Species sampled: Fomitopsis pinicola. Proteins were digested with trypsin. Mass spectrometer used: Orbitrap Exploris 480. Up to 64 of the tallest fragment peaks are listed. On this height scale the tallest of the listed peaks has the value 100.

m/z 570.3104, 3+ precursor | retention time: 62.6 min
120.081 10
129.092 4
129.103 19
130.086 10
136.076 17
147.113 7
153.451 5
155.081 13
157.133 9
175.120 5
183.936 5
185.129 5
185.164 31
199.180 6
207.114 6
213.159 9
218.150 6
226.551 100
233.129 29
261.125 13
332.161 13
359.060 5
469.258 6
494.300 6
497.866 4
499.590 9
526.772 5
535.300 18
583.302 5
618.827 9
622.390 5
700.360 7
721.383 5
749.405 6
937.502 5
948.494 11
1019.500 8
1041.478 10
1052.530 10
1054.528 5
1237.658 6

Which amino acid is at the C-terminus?
Residue: lysine (K).

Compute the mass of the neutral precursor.
1707.909 Da, i.e. (m/z − 1.00728) × 3.

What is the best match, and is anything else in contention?
LVPYAIDEADKLYAK, probability 0.99

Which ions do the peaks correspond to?
a2 (185.16), y1-H2O (129.10), Y immonium (136.08), internal PYA (332.16), y9 (1052.53), y1-NH3 (130.09), y13^3 (499.59), b2 (213.16), y11^2 (618.83), y1 (147.11), y12^2 (700.36), y2 (218.15), y4 (494.30), y8^2 (469.26), y5 (622.39), y10^2 (583.30), y9^2 (526.77), y8 (937.50)